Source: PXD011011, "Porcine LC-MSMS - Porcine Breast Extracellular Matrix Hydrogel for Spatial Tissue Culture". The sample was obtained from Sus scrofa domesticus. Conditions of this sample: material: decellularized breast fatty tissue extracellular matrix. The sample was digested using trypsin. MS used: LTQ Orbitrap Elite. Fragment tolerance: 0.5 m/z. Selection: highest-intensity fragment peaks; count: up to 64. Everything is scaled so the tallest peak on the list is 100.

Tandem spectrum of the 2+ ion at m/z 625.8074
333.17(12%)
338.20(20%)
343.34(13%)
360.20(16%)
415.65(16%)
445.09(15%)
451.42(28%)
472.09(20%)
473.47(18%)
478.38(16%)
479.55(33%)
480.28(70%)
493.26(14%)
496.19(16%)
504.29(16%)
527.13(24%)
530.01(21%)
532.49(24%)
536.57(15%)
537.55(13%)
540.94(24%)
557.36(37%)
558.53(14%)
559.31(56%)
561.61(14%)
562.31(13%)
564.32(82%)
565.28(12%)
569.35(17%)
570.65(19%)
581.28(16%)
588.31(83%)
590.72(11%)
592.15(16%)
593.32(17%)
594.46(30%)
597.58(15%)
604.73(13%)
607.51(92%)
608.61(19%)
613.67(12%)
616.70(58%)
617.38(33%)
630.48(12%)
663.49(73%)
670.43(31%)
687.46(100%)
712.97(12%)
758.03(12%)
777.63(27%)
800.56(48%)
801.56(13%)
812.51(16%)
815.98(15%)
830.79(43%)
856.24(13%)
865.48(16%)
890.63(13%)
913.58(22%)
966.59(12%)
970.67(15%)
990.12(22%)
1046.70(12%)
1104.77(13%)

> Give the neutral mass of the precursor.
1249.600 Da, found by subtracting 1.00728 from the m/z and multiplying the difference by 2.

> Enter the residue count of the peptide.
Residue count: 11.

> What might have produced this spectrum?
AC[Carbamidomethyl]NLEVILGFD 99%

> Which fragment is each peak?
y(3)+ (338.20); y(4)+ (451.42); y(5)+ (564.32); y(6)+ (663.49); b(5)+ (588.31); b(6)+ (687.46); b(7)+ (800.56); b(8)+ (913.58); b(9)+ (970.67); b(6)-NH3+ (670.43); parent-H2O++ (616.70); y(5)+ iso1 (565.28); b(7)+ iso1 (801.56)

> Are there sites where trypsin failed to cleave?
No.